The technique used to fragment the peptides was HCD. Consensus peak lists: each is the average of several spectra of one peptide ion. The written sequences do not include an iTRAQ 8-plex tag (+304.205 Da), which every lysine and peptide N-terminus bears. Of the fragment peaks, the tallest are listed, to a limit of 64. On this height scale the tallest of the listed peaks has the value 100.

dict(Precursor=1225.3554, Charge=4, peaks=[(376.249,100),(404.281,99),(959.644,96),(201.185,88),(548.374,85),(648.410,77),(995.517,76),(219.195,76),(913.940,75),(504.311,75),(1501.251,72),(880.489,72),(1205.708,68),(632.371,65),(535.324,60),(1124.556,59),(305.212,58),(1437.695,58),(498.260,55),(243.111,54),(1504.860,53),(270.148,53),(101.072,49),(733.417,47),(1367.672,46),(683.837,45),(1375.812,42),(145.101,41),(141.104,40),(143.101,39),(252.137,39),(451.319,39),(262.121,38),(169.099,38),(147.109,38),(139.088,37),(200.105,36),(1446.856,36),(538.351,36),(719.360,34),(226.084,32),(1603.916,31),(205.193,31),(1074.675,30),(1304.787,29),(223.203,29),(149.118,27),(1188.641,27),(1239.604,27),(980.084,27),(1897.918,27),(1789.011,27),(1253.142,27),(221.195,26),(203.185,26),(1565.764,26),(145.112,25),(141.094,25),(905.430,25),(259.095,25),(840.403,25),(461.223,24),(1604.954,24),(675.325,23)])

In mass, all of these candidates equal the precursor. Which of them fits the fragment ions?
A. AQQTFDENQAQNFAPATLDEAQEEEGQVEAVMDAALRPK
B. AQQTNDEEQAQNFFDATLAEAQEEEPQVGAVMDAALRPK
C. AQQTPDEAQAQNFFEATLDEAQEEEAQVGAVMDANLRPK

Answer A: AQQTFDENQAQNFAPATLDEAQEEEGQVEAVMDAALRPK. The b and y ions that match come to 22 for A, 11 for B and 6 for C.

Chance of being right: 0.99
Peak labels:
m/z 101.072: immonium Q
m/z 141.104: int AP-28
m/z 169.099: int AP
m/z 200.105: int QA
m/z 243.111: int NQ
m/z 252.137: int PAT-18
m/z 259.095: int EE
m/z 262.121: int NF
m/z 270.148: int PAT
m/z 305.212: tag ion
m/z 376.249: b1
m/z 451.319: y1
m/z 461.223: int AQNF
m/z 498.260: int PATLD
m/z 504.311: b2
m/z 535.324: y12^3+
m/z 548.374: y2
m/z 632.371: b3
m/z 733.417: b4
m/z 880.489: b5
m/z 959.644: y6
m/z 995.517: b6
m/z 1074.675: y7
m/z 1124.556: b7
m/z 1205.708: y8
m/z 1304.787: y9
m/z 1375.812: y10
m/z 1437.695: b10
m/z 1501.251: y25^2+
m/z 1504.860: y11
m/z 1565.764: b11
m/z 1603.916: y12
m/z 1789.011: y14
m/z 1897.918: b14